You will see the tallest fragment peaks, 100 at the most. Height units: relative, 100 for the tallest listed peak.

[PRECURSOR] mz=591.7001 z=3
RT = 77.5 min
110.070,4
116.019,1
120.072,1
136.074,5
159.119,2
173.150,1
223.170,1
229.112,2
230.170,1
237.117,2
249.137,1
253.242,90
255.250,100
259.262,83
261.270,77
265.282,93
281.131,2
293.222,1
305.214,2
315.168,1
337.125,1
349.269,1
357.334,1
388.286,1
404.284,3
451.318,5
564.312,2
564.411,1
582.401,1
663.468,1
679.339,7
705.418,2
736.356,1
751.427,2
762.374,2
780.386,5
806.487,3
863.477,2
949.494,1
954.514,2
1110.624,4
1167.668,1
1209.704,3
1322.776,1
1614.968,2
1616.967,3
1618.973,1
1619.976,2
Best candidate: [+304.2071]-K[+304.2071]EEDVLK[+304.2071] [possible, 60%]; [+304.2071]-K[+304.2071]DEEVLK[+304.2071] [unlikely, 30%]
Peak identities (top candidate): y1 at 451.318 | b4 at 1110.624 | b5 at 1209.704 | intact tag at 305.214 | y3 at 663.468 | b6 at 1322.776

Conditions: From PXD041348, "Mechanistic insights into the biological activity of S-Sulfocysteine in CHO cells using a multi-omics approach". The biological source of the sample is Cricetulus griseus. Sample conditions: run type: fraction series; strain: CHO-K1 GS; material: cells; extract: tryptic peptides, high pH reversed-phase fraction; fraction: fraction 2. Proteins were proteolysed with trypsin. Acquired on timsTOF Pro.